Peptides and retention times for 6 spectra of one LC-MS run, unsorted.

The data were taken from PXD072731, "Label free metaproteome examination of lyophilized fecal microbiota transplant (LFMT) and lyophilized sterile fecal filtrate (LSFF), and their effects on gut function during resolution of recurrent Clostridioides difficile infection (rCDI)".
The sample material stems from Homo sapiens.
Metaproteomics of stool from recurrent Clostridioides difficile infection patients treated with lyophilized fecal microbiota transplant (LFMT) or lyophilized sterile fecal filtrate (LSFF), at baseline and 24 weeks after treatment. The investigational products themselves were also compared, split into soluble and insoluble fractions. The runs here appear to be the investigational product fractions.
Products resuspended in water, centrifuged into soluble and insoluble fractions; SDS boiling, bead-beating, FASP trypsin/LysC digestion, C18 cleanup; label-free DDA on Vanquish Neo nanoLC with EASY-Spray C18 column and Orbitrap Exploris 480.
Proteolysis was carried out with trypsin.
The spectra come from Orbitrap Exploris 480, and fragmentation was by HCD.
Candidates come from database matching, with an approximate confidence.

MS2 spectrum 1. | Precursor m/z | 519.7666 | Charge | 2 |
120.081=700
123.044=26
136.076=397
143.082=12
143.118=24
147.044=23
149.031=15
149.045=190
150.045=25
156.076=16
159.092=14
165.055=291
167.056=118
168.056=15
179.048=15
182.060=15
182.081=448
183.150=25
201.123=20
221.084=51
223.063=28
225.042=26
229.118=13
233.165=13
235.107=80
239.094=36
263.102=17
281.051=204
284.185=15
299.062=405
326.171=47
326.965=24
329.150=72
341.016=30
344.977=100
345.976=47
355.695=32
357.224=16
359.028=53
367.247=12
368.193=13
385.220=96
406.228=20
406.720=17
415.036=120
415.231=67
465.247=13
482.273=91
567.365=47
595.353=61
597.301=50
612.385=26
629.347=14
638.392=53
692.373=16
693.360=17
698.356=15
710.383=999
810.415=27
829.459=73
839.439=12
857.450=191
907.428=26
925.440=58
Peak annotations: 182.081 is y1, 329.150 is y2, 810.415 is y6, 925.440 is y7, 229.118 is b2, 385.220 is b3, 482.273 is b4, 595.353 is b5, 710.383 is b6, 355.695 is b6^2+, 857.450 is b7, 907.428 is y7-H2O, 368.193 is b3-NH3, 465.247 is b4-NH3, 692.373 is b6-H2O, 693.360 is b6-NH3, 839.439 is b7-H2O, 201.123 is a2, 357.224 is a3, 567.365 is a5, 829.459 is a7, 235.107 is internal DF-CO, 263.102 is internal DF, 326.171 is internal PLD, 367.247 is internal RPL, 120.081 is immonium F, 136.076 is immonium Y
Suggested sequence: LDRPLDFY
Conf.: 99%
RT (min): 41.4

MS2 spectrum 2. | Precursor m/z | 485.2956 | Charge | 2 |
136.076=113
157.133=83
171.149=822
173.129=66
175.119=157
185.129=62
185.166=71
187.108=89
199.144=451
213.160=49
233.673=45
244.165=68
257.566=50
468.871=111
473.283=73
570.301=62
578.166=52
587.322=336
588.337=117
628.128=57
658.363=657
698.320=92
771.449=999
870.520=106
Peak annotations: 175.119 is y1, 473.283 is y4, 587.322 is y5, 658.363 is y6, 771.449 is y7, 870.520 is y8, 199.144 is b2, 570.301 is y5-NH3, 171.149 is a2, 157.133 is internal LA-CO, 185.129 is internal LA, 185.166 is internal VL-CO, 213.160 is internal VL
Suggested sequence: VVLANGQIR
Conf.: 99%
RT (min): 23.8

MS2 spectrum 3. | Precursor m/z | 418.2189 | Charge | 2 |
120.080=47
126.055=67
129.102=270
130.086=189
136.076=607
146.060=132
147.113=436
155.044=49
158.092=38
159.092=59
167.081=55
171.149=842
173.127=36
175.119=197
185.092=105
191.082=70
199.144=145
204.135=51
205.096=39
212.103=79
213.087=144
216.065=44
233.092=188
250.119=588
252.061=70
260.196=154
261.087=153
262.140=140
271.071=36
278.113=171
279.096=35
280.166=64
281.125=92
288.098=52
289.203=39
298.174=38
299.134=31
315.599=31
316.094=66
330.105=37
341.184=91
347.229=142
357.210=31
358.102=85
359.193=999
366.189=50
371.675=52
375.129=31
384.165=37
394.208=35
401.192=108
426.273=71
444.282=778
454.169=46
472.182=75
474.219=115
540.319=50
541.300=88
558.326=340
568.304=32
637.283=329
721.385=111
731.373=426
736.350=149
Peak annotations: 147.113 is y1, 260.196 is y2, 347.229 is y3, 444.282 is y4, 558.326 is y5, 721.385 is y6, 278.113 is b2, 129.102 is y1-H2O, 130.086 is y1-NH3, 426.273 is y4-H2O, 540.319 is y5-H2O, 541.300 is y5-NH3, 261.087 is b2-NH3, 375.129 is b3-NH3, 472.182 is b4-NH3, 250.119 is a2, 167.081 is internal PS-H2O, 185.092 is internal PS, 212.103 is internal NP, 280.166 is internal PSL-H2O, 281.125 is internal NPS-H2O, 298.174 is internal PSL, 299.134 is internal NPS, 136.076 is immonium Y
Suggested sequence: NYNPSLK
Conf.: 99%
RT (min): 16.1

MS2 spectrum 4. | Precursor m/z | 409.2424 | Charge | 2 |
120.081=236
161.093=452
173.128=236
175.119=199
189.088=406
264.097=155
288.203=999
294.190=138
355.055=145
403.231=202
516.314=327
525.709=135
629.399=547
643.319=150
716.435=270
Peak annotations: 175.119 is y1, 288.203 is y2, 403.231 is y3, 516.314 is y4, 629.399 is y5, 716.435 is y6, 189.088 is b2, 161.093 is a2
Suggested sequence: TSILDLR
Conf.: 99%
RT (min): 35.5

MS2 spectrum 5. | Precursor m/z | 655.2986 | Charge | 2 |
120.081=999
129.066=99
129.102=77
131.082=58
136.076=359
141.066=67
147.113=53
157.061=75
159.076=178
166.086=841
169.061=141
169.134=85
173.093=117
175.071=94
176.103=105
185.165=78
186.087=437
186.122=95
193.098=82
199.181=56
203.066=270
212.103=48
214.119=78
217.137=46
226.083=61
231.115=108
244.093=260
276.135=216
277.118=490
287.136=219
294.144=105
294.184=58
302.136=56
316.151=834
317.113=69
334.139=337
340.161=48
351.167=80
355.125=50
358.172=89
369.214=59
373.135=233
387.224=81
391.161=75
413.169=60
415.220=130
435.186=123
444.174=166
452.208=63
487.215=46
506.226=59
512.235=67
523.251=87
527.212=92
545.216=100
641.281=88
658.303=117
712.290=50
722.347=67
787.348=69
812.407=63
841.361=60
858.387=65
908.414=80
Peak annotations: 166.086 is y1, 294.144 is y2, 351.167 is y3, 452.208 is y4, 523.251 is y5, 203.066 is b2, 316.151 is b3, 415.220 is b4, 658.303 is b6, 787.348 is b7, 858.387 is b8, 276.135 is y2-H2O, 277.118 is y2-NH3, 334.139 is y3-NH3, 435.186 is y4-NH3, 506.226 is y5-NH3, 512.235 is b5-NH3, 641.281 is b6-NH3, 841.361 is b8-NH3, 175.071 is a2, 387.224 is a4, 131.082 is internal TG-CO, 141.066 is internal TG-H2O, 159.076 is internal TG, 173.093 is internal AT, 186.087 is internal GQ, 186.122 is internal VN-CO, 214.119 is internal VN, 226.083 is internal NE-H2O, 244.093 is internal NE, 287.136 is internal TGQ, 302.136 is internal EAT, 355.125 is internal NEE-H2O, 358.172 is internal ATGQ, 373.135 is internal NEE, 444.174 is internal NEEA, 120.081 is immonium F
Suggested sequence: SDLVNEEATGQF
Conf.: 99%
RT (min): 40.7

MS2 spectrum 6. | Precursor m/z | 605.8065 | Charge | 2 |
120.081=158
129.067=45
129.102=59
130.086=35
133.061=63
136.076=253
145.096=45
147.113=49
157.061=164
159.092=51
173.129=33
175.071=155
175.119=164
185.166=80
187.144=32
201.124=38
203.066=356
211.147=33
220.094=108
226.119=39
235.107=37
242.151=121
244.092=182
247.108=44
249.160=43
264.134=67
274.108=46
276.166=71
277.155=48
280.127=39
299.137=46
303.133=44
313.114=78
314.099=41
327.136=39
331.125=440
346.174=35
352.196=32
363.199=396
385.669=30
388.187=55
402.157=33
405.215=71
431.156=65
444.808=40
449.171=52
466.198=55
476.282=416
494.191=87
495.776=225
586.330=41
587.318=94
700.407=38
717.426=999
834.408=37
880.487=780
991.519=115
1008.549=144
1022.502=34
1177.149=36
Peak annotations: 175.119 is y1, 276.166 is y2, 363.199 is y3, 476.282 is y4, 717.426 is y6, 880.487 is y7, 1008.549 is y8, 203.066 is b2, 331.125 is b3, 494.191 is b4, 346.174 is y3-NH3, 586.330 is y5-H2O, 587.318 is y5-NH3, 700.407 is y6-NH3, 991.519 is y8-NH3, 495.776 is y8-H2O^2+, 313.114 is b3-H2O, 314.099 is b3-NH3, 175.071 is a2, 303.133 is a3, 173.129 is internal IS-CO, 201.124 is internal IS, 242.151 is internal LQ, 244.092 is internal DQ, 249.160 is internal YL-CO, 277.155 is internal YL, 405.215 is internal QYL, 136.076 is immonium Y
Suggested sequence: SDQYLQISTR
Conf.: 99%
RT (min): 29.6